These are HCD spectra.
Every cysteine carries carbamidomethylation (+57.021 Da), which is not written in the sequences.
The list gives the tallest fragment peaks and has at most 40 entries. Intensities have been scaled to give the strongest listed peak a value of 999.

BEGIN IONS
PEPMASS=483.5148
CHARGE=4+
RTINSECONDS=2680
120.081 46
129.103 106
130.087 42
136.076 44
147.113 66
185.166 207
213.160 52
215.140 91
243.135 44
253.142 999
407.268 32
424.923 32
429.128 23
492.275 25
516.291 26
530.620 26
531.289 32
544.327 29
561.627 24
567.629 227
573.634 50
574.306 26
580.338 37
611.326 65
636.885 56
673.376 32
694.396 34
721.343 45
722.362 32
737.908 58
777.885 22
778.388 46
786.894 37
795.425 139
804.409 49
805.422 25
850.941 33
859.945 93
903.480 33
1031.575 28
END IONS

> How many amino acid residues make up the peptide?
A total of 17 residues.

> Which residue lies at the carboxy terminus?
L/I = leucine or isoleucine.

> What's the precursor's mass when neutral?
In daltons, 1930.030, from (m/z − 1.00728) × 4.

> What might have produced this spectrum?
VLEDSDLKKSDIDEIVL (confidence 99%)

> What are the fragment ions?
y_8 903.480, y_9 1031.575, y_9²⁺ 516.291, y_10²⁺ 580.338, y_11²⁺ 636.885, y_11³⁺ 424.923, y_12²⁺ 694.396, y_13²⁺ 737.908, y_13³⁺ 492.275, y_14²⁺ 795.425, y_14³⁺ 530.620, y_15²⁺ 859.945, y_15³⁺ 573.634, y_16³⁺ 611.326, b_2 213.160, b_15²⁺ 850.941, b_15³⁺ 567.629, a_2 185.166, internal LE-CO 215.140, internal LE 243.135

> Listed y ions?
y8, y9, y10, y11, y12, y13, y14, y15 and y16.